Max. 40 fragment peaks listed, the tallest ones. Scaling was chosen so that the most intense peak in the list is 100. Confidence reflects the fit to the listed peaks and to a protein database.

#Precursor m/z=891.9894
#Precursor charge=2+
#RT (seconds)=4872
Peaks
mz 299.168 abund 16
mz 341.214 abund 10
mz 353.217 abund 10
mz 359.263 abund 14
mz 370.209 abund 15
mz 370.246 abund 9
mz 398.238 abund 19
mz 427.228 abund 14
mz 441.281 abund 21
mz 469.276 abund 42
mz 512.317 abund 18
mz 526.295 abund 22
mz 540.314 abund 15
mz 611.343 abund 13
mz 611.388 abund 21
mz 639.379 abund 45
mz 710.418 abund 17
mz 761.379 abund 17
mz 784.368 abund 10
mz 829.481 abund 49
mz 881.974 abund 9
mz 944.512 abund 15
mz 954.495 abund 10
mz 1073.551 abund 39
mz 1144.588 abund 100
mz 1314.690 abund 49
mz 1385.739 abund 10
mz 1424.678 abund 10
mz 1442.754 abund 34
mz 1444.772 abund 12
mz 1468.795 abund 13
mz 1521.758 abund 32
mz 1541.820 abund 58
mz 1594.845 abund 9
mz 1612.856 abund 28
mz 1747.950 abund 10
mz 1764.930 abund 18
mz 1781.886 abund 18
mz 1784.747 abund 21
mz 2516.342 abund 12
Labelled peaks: y3 359.263; y7 829.481; y8 944.512; y9 1073.551; y10 1144.588; y12 1314.690; y13 1385.739; y14 1442.754; y15 1541.820; y16 1612.856; b4 341.214; b5 398.238; b6 469.276; b7 526.295; b8 639.379; b9 710.418; b11 954.495; y16-H2O 1594.845; a5 370.246; a6 441.281; a8 611.388; internal AVGA 299.168
Peptide call: AVAVGAGIAEDPMEIIVK, probability 0.99
Modifications: none
Elemental formula: C79H135N19O25S
Calculated mass: 1781.9597 Da
Error: +2.5 ppm
Explained intensity: 71%
Cleavages seen: 11 of 17
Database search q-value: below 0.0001
Measured neutral mass: 1781.964 Da
Stretches of unproven order: A1-V2, P12-I15, I16-K18

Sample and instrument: Protease for the digest: trypsin. Spectra from timsTOF Pro.